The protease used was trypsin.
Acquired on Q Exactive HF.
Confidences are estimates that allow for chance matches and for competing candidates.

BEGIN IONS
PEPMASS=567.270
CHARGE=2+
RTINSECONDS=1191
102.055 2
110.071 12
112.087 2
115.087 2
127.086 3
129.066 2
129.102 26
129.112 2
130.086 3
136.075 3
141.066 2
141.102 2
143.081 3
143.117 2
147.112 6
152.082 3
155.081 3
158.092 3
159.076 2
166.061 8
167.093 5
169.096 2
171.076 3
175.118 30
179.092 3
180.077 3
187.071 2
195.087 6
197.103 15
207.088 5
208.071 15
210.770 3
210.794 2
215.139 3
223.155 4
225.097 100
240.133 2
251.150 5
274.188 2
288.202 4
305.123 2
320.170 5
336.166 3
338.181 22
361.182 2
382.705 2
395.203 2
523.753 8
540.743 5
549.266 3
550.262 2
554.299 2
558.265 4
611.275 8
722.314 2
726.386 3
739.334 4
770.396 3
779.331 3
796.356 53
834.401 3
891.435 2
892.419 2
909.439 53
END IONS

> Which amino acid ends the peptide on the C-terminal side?
Arginine, R.

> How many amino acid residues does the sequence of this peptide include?
10 residues.

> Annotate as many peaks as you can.
225.097 b2, 909.439 y8, 796.356 y7, 175.118 y1, 338.181 b3, 197.103 a2, 110.071 imm. H, 523.753 y9 2+, 611.275 y5, 251.150 internal-HL, 320.170 b3-H2O, 207.088 b2-H2O, 739.334 y6, 558.265 p-H2O 2+, 223.155 internal-HL-CO, 158.092 y1-NH3, 136.075 imm. Y, 779.331 y7-NH3, 892.419 y8-NH3, 891.435 y8-H2O, 112.087 imm. R-NH3, 395.203 b4, 722.314 y6-NH3, 361.182 y3, 159.076 internal-AD-CO, 129.112 imm. R, 187.071 internal-AD

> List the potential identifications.
SHLGQSYADR (0.99)

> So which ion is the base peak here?
The ion b2 accounts for m/z 225.097: the first 2 residues (SH), charge 1+.

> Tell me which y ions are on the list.
y1, y3, y5, y6, y7, y8 and y9.